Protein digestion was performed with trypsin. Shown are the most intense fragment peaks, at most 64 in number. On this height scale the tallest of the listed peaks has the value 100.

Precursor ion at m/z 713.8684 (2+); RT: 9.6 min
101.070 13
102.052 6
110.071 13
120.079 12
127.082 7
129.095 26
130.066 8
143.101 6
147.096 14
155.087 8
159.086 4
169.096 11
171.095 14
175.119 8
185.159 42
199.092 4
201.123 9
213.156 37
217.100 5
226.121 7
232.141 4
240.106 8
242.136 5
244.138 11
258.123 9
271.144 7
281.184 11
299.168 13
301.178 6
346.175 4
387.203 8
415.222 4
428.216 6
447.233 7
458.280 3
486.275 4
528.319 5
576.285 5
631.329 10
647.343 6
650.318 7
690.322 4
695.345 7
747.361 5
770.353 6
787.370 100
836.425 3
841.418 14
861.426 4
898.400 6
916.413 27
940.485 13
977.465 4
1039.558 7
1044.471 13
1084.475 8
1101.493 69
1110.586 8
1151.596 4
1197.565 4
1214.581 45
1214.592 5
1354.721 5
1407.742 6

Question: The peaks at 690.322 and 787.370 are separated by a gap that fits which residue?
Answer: That is a gap of 97.048, so it matches proline (P) (residue mass 97.053).

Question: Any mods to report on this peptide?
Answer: No reportable modification.

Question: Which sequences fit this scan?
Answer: IVIGQEPNETGNR
Estimated confidence: near certain

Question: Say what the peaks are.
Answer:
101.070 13 immonium Q
102.052 6 ?
110.071 13 ?
120.079 12 ?
127.082 7 ?
129.095 26 ?
130.066 8 ?
143.101 6 ?
147.096 14 ?
155.087 8 ?
159.086 4 ?
169.096 11 ?
171.095 14 ?
175.119 8 y1
185.159 42 ?
199.092 4 ?
201.123 9 ?
213.156 37 b2
217.100 5 ?
226.121 7 ?
232.141 4 ?
240.106 8 ?
242.136 5 ?
244.138 11 ?
258.123 9 ?
271.144 7 ?
281.184 11 ?
299.168 13 ?
301.178 6 ?
346.175 4 ?
387.203 8 ?
415.222 4 ?
428.216 6 int IGQE
447.233 7 y4
458.280 3 ?
486.275 4 ?
528.319 5 ?
576.285 5 ?
631.329 10 ?
647.343 6 ?
650.318 7 ?
690.322 4 y6
695.345 7 ?
747.361 5 ?
770.353 6 y7-NH3
787.370 100 y7
836.425 3 ?
841.418 14 ?
861.426 4 ?
898.400 6 y8-H2O
916.413 27 y8
940.485 13 ?
977.465 4 ?
1039.558 7 ?
1044.471 13 y9
1084.475 8 y10-NH3
1101.493 69 y10
1110.586 8 ?
1151.596 4 ?
1197.565 4 y11-NH3
1214.581 45 y11
1214.592 5 ?
1354.721 5 ?
1407.742 6 ?

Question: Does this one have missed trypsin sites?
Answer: Zero.